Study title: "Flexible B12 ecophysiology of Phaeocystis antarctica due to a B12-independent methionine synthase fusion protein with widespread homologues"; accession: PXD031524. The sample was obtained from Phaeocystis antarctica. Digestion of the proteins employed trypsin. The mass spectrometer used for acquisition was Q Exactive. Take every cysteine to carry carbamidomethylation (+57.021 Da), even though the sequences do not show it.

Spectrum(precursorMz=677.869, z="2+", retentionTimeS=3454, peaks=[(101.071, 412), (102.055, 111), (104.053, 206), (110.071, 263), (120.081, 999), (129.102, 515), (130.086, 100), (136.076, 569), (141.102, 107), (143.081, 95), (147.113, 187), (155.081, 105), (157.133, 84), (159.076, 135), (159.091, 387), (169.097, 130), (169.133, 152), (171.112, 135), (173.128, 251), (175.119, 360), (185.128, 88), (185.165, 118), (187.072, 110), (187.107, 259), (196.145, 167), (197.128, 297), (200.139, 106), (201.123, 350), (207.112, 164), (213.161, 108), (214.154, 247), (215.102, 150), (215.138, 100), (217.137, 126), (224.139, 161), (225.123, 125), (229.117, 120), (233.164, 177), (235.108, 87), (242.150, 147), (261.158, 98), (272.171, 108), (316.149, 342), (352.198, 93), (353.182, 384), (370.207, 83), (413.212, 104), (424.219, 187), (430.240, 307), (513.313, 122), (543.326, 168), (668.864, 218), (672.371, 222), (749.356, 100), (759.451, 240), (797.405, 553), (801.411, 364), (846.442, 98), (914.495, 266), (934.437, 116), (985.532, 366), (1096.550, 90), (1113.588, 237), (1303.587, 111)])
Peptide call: QLQALEELPSAR
Probability: 0.99
Mods: none
Monoisotopic mass: 1353.7252 Da
Share of listed intensity explained: 34%
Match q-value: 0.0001
Species: Phaeocystis antarctica
Observed mass: 1353.723 Da
Residues whose order the peaks leave open: Q1-L2, P9-A11
Peaks accounted for:
m/z 101.071: a1+
m/z 102.055: imm E
m/z 175.119: y1+
m/z 214.154: a2+
m/z 224.139: b2-H2O+
m/z 225.123: b2-NH3+
m/z 242.150: b2+
m/z 352.198: b3-H2O+
m/z 353.182: b3-NH3+
m/z 370.207: b3+
m/z 413.212: y4-NH3+
m/z 424.219: b4-NH3+
m/z 430.240: y4+
m/z 543.326: y5+
m/z 668.864: precursor-H2O++
m/z 672.371: y6+
m/z 801.411: y7+
m/z 914.495: y8+
m/z 985.532: y9+
m/z 1113.588: y10+